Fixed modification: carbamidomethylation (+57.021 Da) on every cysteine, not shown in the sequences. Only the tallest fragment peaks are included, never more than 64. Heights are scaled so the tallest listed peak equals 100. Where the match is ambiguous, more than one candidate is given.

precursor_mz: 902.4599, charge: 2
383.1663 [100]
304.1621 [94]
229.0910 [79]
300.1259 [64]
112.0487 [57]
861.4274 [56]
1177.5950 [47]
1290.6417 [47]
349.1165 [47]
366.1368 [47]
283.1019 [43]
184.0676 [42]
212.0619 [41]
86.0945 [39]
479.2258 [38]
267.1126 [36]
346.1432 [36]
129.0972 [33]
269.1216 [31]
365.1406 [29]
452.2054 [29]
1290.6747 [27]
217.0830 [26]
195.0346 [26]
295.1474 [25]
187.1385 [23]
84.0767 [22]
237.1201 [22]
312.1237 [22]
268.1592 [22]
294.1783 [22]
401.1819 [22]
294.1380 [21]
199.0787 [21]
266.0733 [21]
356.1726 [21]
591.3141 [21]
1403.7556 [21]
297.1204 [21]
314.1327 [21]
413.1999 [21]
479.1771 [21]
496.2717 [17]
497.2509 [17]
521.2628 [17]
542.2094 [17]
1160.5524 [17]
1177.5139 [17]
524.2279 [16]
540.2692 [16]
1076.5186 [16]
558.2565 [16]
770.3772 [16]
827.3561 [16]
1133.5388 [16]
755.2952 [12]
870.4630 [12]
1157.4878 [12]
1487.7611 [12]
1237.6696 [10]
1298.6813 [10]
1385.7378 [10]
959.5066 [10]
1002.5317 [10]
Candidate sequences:
1) NNATILTNTPTLMDER (confidence 99%)
Modified residues: none
Molecular formula: C74H126N22O28S
Share of listed intensity explained: 41%
Measured neutral mass: 1802.905 Da
Order taken from the database: N8-T9, P10-M13, E15-R16
Peak annotations:
383.1663 [100] b4-H2O
304.1621 [94] y2
229.0910 [79] b2
300.1259 [64] b3
112.0487 [57] ?
861.4274 [56] y7
1177.5950 [47] ?
1290.6417 [47] y11
349.1165 [47] ?
366.1368 [47] ?
283.1019 [43] b3-NH3
184.0676 [42] ?
212.0619 [41] b2-NH3
86.0945 [39] Imm-L/I
479.2258 [38] ?
267.1126 [36] ?
346.1432 [36] ?
129.0972 [33] ?
269.1216 [31] ?
365.1406 [29] ?
452.2054 [29] ?
1290.6747 [27] ?
217.0830 [26] ?
195.0346 [26] ?
295.1474 [25] ?
187.1385 [23] ?
84.0767 [22] ?
237.1201 [22] ?
312.1237 [22] ?
268.1592 [22] ?
294.1783 [22] ?
401.1819 [22] b4
294.1380 [21] ?
199.0787 [21] ?
266.0733 [21] ?
356.1726 [21] ?
591.3141 [21] ?
1403.7556 [21] y12
297.1204 [21] ?
314.1327 [21] ?
413.1999 [21] ?
479.1771 [21] ?
496.2717 [17] b5-H2O
497.2509 [17] b5-NH3
521.2628 [17] ?
542.2094 [17] ?
1160.5524 [17] y10-NH3
1177.5139 [17] y10
524.2279 [16] ?
540.2692 [16] ?
1076.5186 [16] y9
558.2565 [16] internal-PTLMD
770.3772 [16] ?
827.3561 [16] ?
1133.5388 [16] ?
755.2952 [12] ?
870.4630 [12] ?
1157.4878 [12] ?
1487.7611 [12] y13-NH3
1237.6696 [10] b12-NH3
1298.6813 [10] ?
1385.7378 [10] b13
959.5066 [10] ?
1002.5317 [10] ?

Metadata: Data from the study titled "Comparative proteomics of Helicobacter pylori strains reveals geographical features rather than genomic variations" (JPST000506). Experimental condition: organism: Helicobacter pylori. enzyme=trypsin.